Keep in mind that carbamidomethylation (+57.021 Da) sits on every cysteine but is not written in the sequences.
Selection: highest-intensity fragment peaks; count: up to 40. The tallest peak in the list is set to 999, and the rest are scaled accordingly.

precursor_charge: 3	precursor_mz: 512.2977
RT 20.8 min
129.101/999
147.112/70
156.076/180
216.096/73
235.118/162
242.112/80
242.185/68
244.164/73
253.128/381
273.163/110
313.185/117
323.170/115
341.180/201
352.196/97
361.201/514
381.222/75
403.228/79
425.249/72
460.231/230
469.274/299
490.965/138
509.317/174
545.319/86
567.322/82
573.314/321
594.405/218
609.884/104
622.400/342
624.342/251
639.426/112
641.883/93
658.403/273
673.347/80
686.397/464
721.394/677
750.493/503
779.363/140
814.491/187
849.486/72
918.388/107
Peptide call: RGM(ox)VIIKPGSVKPH
Estimated probability: 99%
Mods: oxidation on M3
Matched intensity: 72%
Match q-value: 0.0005
Protein match: Elongation factor Tu (tuf, A5FIJ9)
Protein's organism: Flavobacterium johnsoniae
Residues whose order the peaks leave open: R1-V4, S10-V11
Fragment ions: y1 156.076, y2-18 235.118, internal-PGS 242.112, internal-IK 242.185, y2 253.128, internal-PGSV 341.180, y7-18^2+ 352.196, y7^2+ 361.201, y3 381.222, y8^2+ 425.249, b4 460.231, internal-PGSVK 469.274, precursor-64^3+ 490.965, b5-64 509.317, a5 545.319, y5 567.322, b5 573.314, b6-64 622.400, y6 624.342, b12^2+ 641.883, a6 658.403, b6 686.397, y7 721.394, b7-64 750.493, b7 814.491, y8 849.486

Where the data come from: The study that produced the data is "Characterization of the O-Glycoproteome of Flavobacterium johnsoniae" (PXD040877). The material is from Flavobacterium johnsoniae UW101. Enzyme: trypsin. Acquisition instrument: Orbitrap Fusion Lumos.